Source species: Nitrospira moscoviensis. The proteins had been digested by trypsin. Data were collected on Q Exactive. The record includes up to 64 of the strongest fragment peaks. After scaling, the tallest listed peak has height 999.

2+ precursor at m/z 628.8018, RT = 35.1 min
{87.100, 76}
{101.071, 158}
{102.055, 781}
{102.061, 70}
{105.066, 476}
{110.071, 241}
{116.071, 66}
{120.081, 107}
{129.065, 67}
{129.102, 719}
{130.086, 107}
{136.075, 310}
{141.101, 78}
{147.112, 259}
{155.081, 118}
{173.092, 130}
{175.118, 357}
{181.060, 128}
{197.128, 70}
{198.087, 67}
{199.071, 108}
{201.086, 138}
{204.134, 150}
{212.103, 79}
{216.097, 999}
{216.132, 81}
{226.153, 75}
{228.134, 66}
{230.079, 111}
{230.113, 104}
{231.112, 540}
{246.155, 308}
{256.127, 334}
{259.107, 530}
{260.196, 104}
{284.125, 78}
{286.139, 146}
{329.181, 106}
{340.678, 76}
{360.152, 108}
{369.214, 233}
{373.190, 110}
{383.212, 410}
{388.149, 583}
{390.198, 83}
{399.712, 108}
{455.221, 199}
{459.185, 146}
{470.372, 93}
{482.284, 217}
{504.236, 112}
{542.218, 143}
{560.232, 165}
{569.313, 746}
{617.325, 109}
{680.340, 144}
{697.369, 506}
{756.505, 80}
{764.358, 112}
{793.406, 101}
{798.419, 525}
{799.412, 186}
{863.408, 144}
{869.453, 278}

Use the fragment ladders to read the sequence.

In neutral form, the 2+ precursor at m/z 628.8018 has a mass of 1255.589 Da.

For the y series, read from the C-terminus and start from water plus a proton (19.018):
y1 175.118: +156.100 = R
y2 246.155: +71.037 = A
y3 383.212: +137.057 = H
y4 482.284: +99.072 = V
y5 569.313: +87.029 = S
y6 697.369: +128.056 = Q
y7 798.419: +101.050 = T
y8 869.453: +71.034 = A
Mass difference, last y ion to MH+: 387.14 = an unresolved gap

In the b series, reading runs from the N-terminus and begins at a proton (1.007):
b2 259.107: +258.100 = maybe E + E
b3 388.149: +129.042 = E
b4 459.185: +71.036 = A
b5 560.232: +101.047 = T

That gives [258.100]EATQSVHAR; these steps do not settle the rest.

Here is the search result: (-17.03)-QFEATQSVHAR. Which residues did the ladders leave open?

258.100 = (-17.03)-QF (calculated 258.100)
Calculated mass 1255.595 Da; observed 1255.589 Da.

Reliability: near certain, 99%
Matched peaks:
Q immonium	101.071
E immonium	102.055
H immonium	110.071
F immonium	120.081
int. AT-H2O	155.081
int. AT	173.092
y1	175.118
int. EA	201.086
int. TQ-H2O	212.103
int. TQ	230.113
a2	231.112
y2	246.155
b2	259.107
y6-NH3^2	340.678
a3	360.152
y3	383.212
b3	388.149
y7^2	399.712
b4	459.185
y4	482.284
b5-H2O	542.218
b5	560.232
y5	569.313
y6-NH3	680.340
y6	697.369
y7	798.419
y8	869.453
Likely interfering peptide: SQIYM(+15.99)INADGK (2+), giving y1 147.112, y2 204.134, b2 216.097, b3 329.181, y4 390.198, y5 504.236, y6 617.325, y7 764.358